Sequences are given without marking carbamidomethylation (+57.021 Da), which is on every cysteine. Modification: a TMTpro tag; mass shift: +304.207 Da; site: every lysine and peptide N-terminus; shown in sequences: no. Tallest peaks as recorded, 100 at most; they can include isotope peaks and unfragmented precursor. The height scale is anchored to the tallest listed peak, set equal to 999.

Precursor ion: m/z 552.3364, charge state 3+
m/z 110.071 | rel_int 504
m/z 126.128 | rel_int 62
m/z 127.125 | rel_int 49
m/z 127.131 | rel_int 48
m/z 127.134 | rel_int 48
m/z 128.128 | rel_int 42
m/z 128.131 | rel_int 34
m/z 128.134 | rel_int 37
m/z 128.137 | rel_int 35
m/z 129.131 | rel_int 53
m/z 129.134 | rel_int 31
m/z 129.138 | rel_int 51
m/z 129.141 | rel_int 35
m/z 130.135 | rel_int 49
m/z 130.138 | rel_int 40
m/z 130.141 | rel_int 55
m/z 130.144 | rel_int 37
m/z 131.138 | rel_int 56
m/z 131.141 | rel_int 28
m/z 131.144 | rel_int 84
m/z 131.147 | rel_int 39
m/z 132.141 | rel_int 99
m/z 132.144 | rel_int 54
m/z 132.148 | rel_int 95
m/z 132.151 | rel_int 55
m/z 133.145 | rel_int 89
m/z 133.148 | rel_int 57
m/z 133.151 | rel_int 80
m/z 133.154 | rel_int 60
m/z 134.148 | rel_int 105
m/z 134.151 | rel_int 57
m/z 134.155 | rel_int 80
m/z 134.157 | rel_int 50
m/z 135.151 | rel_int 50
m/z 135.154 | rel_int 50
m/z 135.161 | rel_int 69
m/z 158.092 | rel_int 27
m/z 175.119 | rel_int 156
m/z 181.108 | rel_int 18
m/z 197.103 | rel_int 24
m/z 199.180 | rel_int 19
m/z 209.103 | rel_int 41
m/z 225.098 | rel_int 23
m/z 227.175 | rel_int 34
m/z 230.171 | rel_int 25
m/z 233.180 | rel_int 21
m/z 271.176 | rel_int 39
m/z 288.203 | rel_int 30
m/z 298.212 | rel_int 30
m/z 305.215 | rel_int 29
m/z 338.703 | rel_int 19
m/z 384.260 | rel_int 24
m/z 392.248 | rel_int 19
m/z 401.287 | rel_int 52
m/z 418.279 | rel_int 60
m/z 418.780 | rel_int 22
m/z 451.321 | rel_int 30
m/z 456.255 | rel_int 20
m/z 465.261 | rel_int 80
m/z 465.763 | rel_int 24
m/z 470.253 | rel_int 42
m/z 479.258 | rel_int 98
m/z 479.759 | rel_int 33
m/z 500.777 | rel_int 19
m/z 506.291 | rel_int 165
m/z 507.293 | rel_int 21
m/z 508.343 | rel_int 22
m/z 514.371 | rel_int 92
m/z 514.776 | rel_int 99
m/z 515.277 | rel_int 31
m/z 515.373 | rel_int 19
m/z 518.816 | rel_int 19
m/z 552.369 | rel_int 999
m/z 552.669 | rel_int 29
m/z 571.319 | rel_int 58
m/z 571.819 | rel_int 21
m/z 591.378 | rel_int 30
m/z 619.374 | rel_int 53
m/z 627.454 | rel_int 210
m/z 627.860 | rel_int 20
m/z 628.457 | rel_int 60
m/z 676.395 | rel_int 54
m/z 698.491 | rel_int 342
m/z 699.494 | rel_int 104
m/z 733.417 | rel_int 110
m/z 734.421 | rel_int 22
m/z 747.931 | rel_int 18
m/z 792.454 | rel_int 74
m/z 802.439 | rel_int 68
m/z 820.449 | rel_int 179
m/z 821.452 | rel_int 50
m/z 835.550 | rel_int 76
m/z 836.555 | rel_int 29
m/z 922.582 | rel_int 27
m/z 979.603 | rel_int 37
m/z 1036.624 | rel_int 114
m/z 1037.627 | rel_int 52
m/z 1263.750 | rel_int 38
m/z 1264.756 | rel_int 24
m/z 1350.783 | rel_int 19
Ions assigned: 110.071 -> imm. H; 698.491 -> y6; 627.454 -> y5; 820.449 -> b7; 506.291 -> b3; 175.119 -> y1; 1036.624 -> y10; 733.417 -> b6; 134.148 -> reporter; 699.494 -> y6 M+1; 132.141 -> reporter; 514.776 -> b9²⁺; 479.258 -> b8²⁺; 132.148 -> reporter; 514.371 -> y4; 133.145 -> reporter; 131.144 -> reporter; 134.155 -> reporter; 133.151 -> reporter; 835.550 -> y7; 792.454 -> a7; 135.161 -> reporter; 802.439 -> b7-H2O; 126.128 -> reporter; 133.154 -> reporter; 418.279 -> y7²⁺; 628.457 -> y5 M+1; 571.319 -> b10²⁺; 133.148 -> reporter; 134.151 -> reporter; 131.138 -> reporter; 132.151 -> reporter; 130.141 -> reporter; 676.395 -> b5; 132.144 -> reporter; 129.131 -> reporter; 619.374 -> b4; 1037.627 -> y10 M+1; 401.287 -> y3; 129.138 -> reporter; 134.157 -> reporter; 135.154 -> reporter; 821.452 -> b7 M+1; 135.151 -> reporter; 127.125 -> reporter; 130.135 -> reporter; 127.131 -> reporter; 127.134 -> reporter; 128.128 -> reporter; 470.253 -> b8-H2O²⁺; 209.103 -> int HA; 130.138 -> reporter; 271.176 -> y2-NH3; 131.147 -> reporter; 1263.750 -> y13; 130.144 -> reporter; 979.603 -> y9; 128.134 -> reporter; 128.137 -> reporter; 129.141 -> reporter; 128.131 -> reporter; 227.175 -> int LL; 479.759 -> b8²⁺ M+1; 129.134 -> reporter; 515.277 -> b9²⁺ M+1; 298.212 -> int ALL; 591.378 -> a4; 288.203 -> y2; 305.215 -> whole tag; 836.555 -> y7 M+1; 131.141 -> reporter; 158.092 -> y1-NH3; 922.582 -> y8; 384.260 -> y3-NH3; 197.103 -> int SH-CO; 1264.756 -> y13 M+1; 225.098 -> int SH; 418.780 -> y7²⁺ M+1; 734.421 -> b6 M+1; 507.293 -> b3 M+1; 571.819 -> b10²⁺ M+1; 627.860 -> b11²⁺; 392.248 -> b1; 199.180 -> int LL-CO; 515.373 -> y4 M+1; 518.816 -> y10²⁺; 181.108 -> int HA-CO
Leading candidate: SGGLGGSHALLLLR, probability 99%
Calculated mass: 1653.9851 Da
Precursor error: +1.4 ppm
Intensity explained: 81%
From protein: Leucine-rich PPR motif-containing protein, mitochondrial (LRPPRC, P42704)
Position in protein: 115-128
Taxon: Homo sapiens

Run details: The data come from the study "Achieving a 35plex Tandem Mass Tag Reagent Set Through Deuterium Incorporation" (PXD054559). The sample was prepared from Homo sapiens. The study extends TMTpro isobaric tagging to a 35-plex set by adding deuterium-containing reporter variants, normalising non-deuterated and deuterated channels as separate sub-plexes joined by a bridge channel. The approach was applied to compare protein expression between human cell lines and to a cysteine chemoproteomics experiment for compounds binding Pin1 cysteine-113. Recorded for this sample: material: cells. The protease used was trypsin. Ion dissociation was performed by HCD.